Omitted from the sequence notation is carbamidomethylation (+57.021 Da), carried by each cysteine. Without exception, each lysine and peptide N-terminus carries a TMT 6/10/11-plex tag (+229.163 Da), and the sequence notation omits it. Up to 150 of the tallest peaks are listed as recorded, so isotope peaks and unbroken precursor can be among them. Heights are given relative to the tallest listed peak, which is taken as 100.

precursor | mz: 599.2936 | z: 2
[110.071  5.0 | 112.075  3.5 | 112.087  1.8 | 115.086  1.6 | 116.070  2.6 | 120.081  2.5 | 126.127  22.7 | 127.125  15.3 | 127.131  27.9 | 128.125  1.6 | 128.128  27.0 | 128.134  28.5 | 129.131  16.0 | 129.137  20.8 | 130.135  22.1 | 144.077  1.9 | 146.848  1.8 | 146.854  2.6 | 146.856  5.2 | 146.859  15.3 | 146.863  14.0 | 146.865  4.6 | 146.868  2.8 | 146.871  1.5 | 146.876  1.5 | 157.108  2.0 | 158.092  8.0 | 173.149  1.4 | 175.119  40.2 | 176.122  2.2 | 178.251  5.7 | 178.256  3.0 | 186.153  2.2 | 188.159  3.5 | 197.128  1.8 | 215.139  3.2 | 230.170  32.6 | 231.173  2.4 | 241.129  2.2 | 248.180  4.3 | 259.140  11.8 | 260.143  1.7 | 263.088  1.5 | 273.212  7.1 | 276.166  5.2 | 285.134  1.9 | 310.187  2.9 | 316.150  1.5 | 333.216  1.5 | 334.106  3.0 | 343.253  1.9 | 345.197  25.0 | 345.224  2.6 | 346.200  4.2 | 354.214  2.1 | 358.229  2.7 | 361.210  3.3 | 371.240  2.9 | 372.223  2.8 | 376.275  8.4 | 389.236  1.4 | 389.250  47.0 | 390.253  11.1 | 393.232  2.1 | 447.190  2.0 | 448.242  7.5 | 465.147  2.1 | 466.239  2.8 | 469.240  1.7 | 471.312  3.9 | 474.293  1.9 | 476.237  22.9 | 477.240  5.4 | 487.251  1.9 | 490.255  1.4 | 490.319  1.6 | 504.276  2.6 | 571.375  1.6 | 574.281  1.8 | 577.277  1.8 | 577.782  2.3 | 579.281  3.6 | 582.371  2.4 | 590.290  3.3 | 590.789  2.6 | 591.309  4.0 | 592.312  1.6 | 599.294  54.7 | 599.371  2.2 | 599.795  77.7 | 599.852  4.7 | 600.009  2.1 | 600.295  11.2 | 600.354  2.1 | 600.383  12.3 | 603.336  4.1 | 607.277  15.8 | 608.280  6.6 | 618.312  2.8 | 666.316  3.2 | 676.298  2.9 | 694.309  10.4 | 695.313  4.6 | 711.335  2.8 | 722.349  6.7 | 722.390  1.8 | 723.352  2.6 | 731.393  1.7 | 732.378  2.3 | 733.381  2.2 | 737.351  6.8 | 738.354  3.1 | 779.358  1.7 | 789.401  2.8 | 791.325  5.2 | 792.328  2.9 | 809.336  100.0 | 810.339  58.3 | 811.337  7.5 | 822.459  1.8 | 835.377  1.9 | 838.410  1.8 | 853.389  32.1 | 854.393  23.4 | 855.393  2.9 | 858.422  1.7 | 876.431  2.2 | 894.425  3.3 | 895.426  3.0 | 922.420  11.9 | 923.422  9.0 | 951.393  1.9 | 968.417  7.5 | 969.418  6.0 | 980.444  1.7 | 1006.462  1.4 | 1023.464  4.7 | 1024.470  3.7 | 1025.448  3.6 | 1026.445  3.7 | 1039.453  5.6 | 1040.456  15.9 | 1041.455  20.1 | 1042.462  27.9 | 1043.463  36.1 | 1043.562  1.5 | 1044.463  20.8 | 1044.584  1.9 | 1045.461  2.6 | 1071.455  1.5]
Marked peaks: 175.119 -> y1 | 276.166 -> y2 | 389.250 -> y3 | 504.276 -> y4 | 591.309 -> y5 | 722.349 -> y6 | 853.389 -> y7 | 345.197 -> b1 | 476.237 -> b2 | 607.277 -> b3 | 694.309 -> b4 | 809.336 -> b5 | 922.420 -> b6 | 1023.464 -> b7 | 157.108 -> y1-H2O | 158.092 -> y1-NH3 | 259.140 -> y2-NH3 | 371.240 -> y3-H2O | 372.223 -> y3-NH3 | 487.251 -> y4-NH3 | 574.281 -> y5-NH3 | 835.377 -> y7-H2O | 676.298 -> b4-H2O | 791.325 -> b5-H2O | 448.242 -> a2 | 579.281 -> a3 | 666.316 -> a4 | 894.425 -> a6 | 590.290 -> p-H2O++ | 599.294 -> p++ | 197.128 -> int LT-H2O | 215.139 -> int LT | 263.088 -> int MM | 316.150 -> int SDL | 334.106 -> int MSD | 447.190 -> int MSDL | 465.147 -> int MMSD | 112.087 -> immonium R-NH3 | 230.170 -> intact tag | 126.127 -> reporter ion | 127.125 -> reporter ion | 127.131 -> reporter ion | 128.125 -> reporter ion | 128.128 -> reporter ion | 128.134 -> reporter ion | 129.131 -> reporter ion | 129.137 -> reporter ion | 130.135 -> reporter ion | 176.122 -> y1 isotope | 231.173 -> intact tag isotope | 260.143 -> y2-NH3 isotope | 346.200 -> b1 isotope | 390.253 -> y3 isotope | 477.240 -> b2 isotope | 590.789 -> p-H2O++ isotope | 592.312 -> y5 isotope | 599.795 -> p++ isotope | 600.295 -> p++ 2nd isotope | 608.280 -> b3 isotope | 695.313 -> b4 isotope | 723.352 -> y6 isotope | 792.328 -> b5-H2O isotope | 810.339 -> b5 isotope | 811.337 -> b5 2nd isotope | 854.393 -> y7 isotope | 855.393 -> y7 2nd isotope | 895.426 -> a6 isotope | 923.422 -> b6 isotope | 1024.470 -> b7 isotope
Assignment: DMMSDLTR
Probability: 99%
Formula: C45[13C]4H85N12[15N]O17S2 | Mass error: -0.5 ppm | Share of listed intensity explained: 71% | Observed mass: 1196.573 Da | Residues whose order the peaks leave open: none

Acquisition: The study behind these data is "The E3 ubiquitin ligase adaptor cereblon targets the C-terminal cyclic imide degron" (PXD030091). Species listed for the study: Homo sapiens and Bos taurus. Sample conditions: strain: MM.1S; material: cultured cells; extract: tryptic peptides, high-pH reversed-phase fraction; fraction: 8. Digestion was done with trypsin. Instrument: Orbitrap Fusion Lumos, HCD.